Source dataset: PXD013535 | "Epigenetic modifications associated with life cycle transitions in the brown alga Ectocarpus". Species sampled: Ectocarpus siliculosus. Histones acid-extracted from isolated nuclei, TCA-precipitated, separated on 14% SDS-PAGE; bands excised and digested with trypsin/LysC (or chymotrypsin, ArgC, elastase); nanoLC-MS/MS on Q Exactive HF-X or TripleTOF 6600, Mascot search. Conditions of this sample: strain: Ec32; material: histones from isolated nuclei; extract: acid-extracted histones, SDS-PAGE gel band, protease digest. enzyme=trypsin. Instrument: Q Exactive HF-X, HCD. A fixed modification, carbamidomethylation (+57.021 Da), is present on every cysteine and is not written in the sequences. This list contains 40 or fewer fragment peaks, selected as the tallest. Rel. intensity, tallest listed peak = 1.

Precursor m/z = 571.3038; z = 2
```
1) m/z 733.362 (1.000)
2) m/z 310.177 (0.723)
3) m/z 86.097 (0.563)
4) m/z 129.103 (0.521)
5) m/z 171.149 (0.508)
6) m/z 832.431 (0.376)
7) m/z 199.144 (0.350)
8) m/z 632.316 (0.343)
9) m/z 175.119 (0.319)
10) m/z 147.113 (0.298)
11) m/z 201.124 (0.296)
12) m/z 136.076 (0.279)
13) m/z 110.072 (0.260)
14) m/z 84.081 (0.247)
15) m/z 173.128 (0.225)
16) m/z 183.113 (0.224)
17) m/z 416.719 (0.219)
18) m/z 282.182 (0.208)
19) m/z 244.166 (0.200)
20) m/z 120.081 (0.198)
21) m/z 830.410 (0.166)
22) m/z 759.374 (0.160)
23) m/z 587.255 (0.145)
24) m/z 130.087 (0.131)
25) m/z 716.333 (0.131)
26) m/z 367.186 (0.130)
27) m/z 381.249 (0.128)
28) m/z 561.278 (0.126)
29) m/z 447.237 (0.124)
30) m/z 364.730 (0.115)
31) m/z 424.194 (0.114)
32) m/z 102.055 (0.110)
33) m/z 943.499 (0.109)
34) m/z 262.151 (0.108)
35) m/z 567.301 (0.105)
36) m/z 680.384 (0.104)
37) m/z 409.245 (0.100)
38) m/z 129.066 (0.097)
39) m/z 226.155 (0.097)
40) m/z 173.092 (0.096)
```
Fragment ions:
mz,ion
147.113,y1 +K
447.237,y3 +HY
561.278,y4 +N
632.316,y5 +A
733.362,y6 +T
367.186,y6++
310.177,b3 +[-17.0265]-QVV
409.245,b4 +V
832.431,b8
416.719,b8++
129.103,y1-H2O
130.087,y1-NH3
716.333,y6-NH3
183.113,a2
282.182,a3
381.249,a4
171.149,VV-CO internal
173.092,TA internal
173.128,VT-CO internal
199.144,VV internal
201.124,VT internal
424.194,TANH internal
84.081,immonium K-NH3
110.072,immonium H
136.076,immonium Y
Potential peptides:
#1 [-17.0265]-QVVVTANHYK, probability 99%
Calculated mass: 1140.5928 Da | Matched intensity: 73% | Bonds covered: 7 of 9 | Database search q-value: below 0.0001 | Species: Ectocarpus siliculosus | Observed mass: 1140.593 Da | Residues whose order the peaks leave open: Q1-V3